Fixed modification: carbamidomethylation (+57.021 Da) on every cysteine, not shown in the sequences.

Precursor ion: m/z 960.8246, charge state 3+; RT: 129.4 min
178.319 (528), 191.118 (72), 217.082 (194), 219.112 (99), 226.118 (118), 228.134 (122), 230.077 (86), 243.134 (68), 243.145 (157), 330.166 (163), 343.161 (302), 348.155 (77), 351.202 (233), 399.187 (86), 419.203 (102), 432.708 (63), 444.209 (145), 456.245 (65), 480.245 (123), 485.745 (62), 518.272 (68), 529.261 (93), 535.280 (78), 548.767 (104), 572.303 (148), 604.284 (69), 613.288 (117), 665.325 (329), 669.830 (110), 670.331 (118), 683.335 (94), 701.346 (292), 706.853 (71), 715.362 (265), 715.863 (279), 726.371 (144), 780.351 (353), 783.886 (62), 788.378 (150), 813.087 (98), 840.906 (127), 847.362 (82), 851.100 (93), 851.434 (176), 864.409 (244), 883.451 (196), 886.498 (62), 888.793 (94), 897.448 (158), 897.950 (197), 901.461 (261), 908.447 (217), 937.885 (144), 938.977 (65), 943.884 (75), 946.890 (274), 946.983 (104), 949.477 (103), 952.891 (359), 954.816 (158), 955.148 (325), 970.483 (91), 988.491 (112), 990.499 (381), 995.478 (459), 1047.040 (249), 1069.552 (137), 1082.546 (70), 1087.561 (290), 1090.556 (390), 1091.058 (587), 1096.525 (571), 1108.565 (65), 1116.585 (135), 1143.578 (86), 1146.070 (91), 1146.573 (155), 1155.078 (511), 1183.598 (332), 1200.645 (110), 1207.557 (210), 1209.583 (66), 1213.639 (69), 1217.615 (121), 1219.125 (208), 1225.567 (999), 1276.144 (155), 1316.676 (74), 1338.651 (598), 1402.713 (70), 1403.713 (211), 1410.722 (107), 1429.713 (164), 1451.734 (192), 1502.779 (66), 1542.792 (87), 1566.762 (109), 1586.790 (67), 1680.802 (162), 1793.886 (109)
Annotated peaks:
  351.202 y3 +GFK
  480.245 y4 +E
  665.325 y6 +GQ
  780.351 y7 +D
  908.447 y8 +K
  995.478 y9 +S
  1096.525 y10 +T
  548.767 y10++
  1225.567 y11 +E
  613.288 y11++
  1338.651 y12 +I
  669.830 y12++
  1451.734 y13 +L
  726.371 y13++
  1566.762 y14 +D
  783.886 y14++
  1680.802 y15 +N
  840.906 y15++
  1793.886 y16 +L
  897.448 y16++
  946.983 y17++ +V
  990.499 y18++ +S
  1047.040 y19++ +I
  1090.556 y20++ +S
  1155.078 y21++ +E
  1219.125 y22++ +K
  1276.144 y23++ +N
  851.100 y23+++
  888.793 y24+++ +I
  217.082 b2 +TD
  330.166 b3 +I
  444.209 b4 +N
  572.303 b5 +K
  701.346 b6 +E
  788.378 b7 +S
  901.461 b8 +I
  988.491 b9 +S
  1087.561 b10 +V
  1200.645 b11 +L
  1429.713 b13 +ND
  715.362 b13++
  1542.792 b14 +L
  1108.565 b20++
  1207.557 y11-H2O
  604.284 y11-H2O++
  1146.070 y21-H2O++
  1146.573 y21-NH3++
  683.335 b6-H2O
  883.451 b8-H2O
  970.483 b9-H2O
  485.745 b9-H2O++
  1069.552 b10-H2O
  535.280 b10-H2O++
  706.853 b13-NH3++
  954.816 parent-H2O+++
  955.148 parent-NH3+++
  228.134 internal-IN
  230.077 internal-ND
  243.134 internal-IE
  243.145 internal-NK
  343.161 internal-DIN
  456.245 internal-LNDL
  670.331 y12++ M+1
  715.863 b13++ M+1
  851.434 y23+++ M+1
  897.950 y16++ M+1
  1091.058 y20++ M+1
Candidates, best first:
- TDINKESISVLNDLIETSKDGQEGFK	99%
Chemical formula: C123H202N32O47
Calculated mass: 2879.4400 Da
Matched intensity: 76%
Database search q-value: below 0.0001
Precursor neutral mass: 2879.452 Da
Order not shown by the fragments: T1-D2, G21-Q22, G24-K26

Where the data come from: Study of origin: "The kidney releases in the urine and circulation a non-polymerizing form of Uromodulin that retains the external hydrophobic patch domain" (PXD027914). The sample: organism: Homo sapiens; method: Orbitrap Fusion Lumos, trypsin digest, EThcD. The protease used was trypsin. How were the ions fragmented? By HCD.